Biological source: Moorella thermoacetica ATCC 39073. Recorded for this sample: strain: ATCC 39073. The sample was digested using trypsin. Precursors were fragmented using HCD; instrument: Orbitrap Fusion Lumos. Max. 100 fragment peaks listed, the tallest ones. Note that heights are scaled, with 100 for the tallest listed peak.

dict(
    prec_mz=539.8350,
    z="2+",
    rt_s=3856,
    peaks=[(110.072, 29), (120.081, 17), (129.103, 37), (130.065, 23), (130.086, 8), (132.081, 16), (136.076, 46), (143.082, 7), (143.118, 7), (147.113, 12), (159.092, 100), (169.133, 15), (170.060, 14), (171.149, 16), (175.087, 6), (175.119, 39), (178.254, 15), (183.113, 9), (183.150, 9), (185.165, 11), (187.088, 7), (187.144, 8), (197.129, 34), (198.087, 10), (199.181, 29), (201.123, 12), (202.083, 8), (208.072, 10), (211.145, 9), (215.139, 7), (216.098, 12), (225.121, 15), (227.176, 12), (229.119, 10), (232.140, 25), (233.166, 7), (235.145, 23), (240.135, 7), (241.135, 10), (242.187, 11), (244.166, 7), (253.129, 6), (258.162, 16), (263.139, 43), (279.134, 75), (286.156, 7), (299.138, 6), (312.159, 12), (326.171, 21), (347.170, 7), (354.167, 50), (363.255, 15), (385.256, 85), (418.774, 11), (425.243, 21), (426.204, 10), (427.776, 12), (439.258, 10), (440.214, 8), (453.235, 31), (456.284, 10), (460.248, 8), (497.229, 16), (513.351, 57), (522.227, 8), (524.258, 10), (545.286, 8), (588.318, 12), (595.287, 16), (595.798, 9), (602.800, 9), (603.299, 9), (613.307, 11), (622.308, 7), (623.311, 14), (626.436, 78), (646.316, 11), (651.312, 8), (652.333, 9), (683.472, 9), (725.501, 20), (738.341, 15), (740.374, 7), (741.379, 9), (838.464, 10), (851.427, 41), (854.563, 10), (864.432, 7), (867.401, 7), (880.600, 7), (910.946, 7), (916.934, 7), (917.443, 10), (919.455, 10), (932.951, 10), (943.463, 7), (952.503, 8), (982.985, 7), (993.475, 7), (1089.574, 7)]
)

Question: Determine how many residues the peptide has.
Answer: 9 residues long.

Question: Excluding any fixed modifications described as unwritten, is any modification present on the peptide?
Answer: Yes: cyclisation to pyroglutamate on the N-terminus.

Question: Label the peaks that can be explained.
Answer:
175.119	y1+
385.256	y3+
513.351	y4+
626.436	y5+
725.501	y6+
363.255	y6++
427.776	y7++
225.121	b2+
354.167	b3+
453.235	b4+
418.774	y7-H2O++
197.129	a2+
326.171	a3+
425.243	a4+

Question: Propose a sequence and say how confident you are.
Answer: (pyro)-QIEVLKPIR (confident)

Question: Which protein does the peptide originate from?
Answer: pre-crRNA processing endonuclease (Moth_0497, Q2RL62), residues 69 to 77 (not unique: other genes encoding it, 2).